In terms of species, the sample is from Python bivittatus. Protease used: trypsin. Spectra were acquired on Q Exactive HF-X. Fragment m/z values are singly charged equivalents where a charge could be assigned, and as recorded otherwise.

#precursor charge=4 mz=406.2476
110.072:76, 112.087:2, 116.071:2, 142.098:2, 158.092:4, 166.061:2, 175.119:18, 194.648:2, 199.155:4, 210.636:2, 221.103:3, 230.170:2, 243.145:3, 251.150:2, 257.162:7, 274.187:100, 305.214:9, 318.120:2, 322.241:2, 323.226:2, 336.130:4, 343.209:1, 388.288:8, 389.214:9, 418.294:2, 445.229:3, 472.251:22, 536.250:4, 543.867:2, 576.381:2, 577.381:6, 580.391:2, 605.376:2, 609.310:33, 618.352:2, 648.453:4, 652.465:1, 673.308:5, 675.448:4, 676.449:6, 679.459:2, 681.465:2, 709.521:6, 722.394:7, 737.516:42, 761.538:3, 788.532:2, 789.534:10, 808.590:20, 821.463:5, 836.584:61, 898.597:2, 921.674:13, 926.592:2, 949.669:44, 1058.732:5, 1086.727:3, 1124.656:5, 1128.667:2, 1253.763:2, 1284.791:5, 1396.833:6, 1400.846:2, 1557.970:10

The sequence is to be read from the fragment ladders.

Precursor neutral mass is 1620.961 Da (m/z 406.2476, charge state 4+).

y series from the C-terminal end, starting value H2O + H+ (19.018):
y1 175.119: +156.101 = R
y2 274.187: +99.068 = V
y3 389.214: +115.027 = D
y4 536.250: +147.036 = M(+15.99)
y5 673.308: +137.058 = H
Taking the last y ion from MH+ leaves 948.66 = a gap (residues unknown)

Take a proton (1.007) as the start and read the b series from the N-terminus:
b1 737.516: +736.509 = K(+304.21) with the terminal +304.21
b2 836.584: +99.068 = V
b3 949.669: +113.085 = L/I
b4 1086.727: +137.058 = H

Assigned peptide (+304.21)-K(+304.21)VIHM(+15.99)DVR, theoretical mass 1620.963 Da. Note that the steps do not separate L from I.

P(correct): 0.99
Identified fragments:
y1	175.119
y2	274.187
y3	389.214
y4	536.250
y5	673.308
b1	737.516
b2	836.584
b3	949.669
b4	1086.727
b4++	543.867
y1-NH3	158.092
y2-NH3	257.162
y4-CH4SO	472.251
y5-CH4SO	609.310
y6-CH4SO	722.394
y7-CH4SO	821.463
b6-CH4SO	1284.791
a1	709.521
a2	808.590
a3	921.674
a4	1058.732
internal IH	251.150
imm. H	110.072
imm. R-NH3	112.087
tag ion	305.214